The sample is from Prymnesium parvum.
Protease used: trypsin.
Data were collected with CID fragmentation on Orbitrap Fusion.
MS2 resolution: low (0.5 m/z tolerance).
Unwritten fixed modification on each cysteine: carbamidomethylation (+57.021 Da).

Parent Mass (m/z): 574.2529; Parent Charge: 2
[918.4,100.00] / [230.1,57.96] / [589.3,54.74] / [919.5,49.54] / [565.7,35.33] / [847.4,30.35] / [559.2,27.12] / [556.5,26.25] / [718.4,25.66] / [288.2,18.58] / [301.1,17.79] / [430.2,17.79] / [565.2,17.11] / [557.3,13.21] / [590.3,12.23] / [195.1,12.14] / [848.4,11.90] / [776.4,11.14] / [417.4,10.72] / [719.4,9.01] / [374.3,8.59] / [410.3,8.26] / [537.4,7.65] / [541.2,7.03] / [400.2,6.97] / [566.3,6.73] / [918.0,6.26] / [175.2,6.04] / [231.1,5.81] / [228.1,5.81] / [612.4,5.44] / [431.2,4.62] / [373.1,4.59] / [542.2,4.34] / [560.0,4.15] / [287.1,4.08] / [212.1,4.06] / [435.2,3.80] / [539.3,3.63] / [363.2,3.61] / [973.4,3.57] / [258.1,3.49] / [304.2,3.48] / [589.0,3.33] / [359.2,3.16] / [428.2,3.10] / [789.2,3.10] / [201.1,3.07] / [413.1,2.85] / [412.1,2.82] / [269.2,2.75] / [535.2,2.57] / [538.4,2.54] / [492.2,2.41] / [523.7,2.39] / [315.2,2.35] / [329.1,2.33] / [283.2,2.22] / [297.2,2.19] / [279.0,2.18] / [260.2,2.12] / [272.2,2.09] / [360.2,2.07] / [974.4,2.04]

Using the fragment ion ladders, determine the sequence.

The neutral mass of the precursor (m/z 574.2529, 2+) is 1146.491 Da.

y series read C-terminus first; origin at water plus a proton (19.018):
y1 175.2: +156.2 = R
y3 363.2: +188.0 = a gap consistent with G + M, or S + T
y4 492.2: +129.0 = E
y5 589.3: +97.1 = P
y6 718.4: +129.1 = E
y7 847.4: +129.0 = E
y8 918.4: +71.0 = A
From: last y ion; to: whole peptide (MH+); difference: 229.1 = a gap consistent with D + N, or K/Q + T

The b-ion series, read from the N-terminus, with a start of 1.007 (one proton):
b2 230.1: +229.1 = a gap consistent with D + N, or K/Q + T
b3 301.1: +71.0 = A
b4 430.2: +129.1 = E
b5 559.2: +129.0 = E
b? 973.4: +414.2 = an unresolved gap
The gap from the last b ion to the whole peptide (MH+, less water) is 156.1, which corresponds to R

These steps get as far as [229.1 Da]AEEPE[188.0 Da]R, leaving the gaps open.

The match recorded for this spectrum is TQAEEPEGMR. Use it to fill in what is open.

The gap of 229.1 is TQ, calculated 229.106.
The gap of 188.0 is GM, calculated 188.062.
The peptide's calculated mass is 1146.498 Da.

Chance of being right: 99%
Ion assignments: 175.2 y_1; 212.1 b_2-H2O; 230.1 b_2; 283.2 b_3-H2O; 288.2 y_2-H2O; 301.1 b_3; 363.2 y_3; 412.1 b_4-H2O; 430.2 b_4; 431.2 b_4 13C; 492.2 y_4; 541.2 b_5-H2O; 559.2 b_5; 565.7 prec-H2O 2+; 589.3 y_5; 590.3 y_5 13C; 718.4 y_6; 719.4 y_6 13C; 847.4 y_7; 848.4 y_7 13C; 918.4 y_8; 919.5 y_8 13C; 973.4 b_9; 974.4 b_9 13C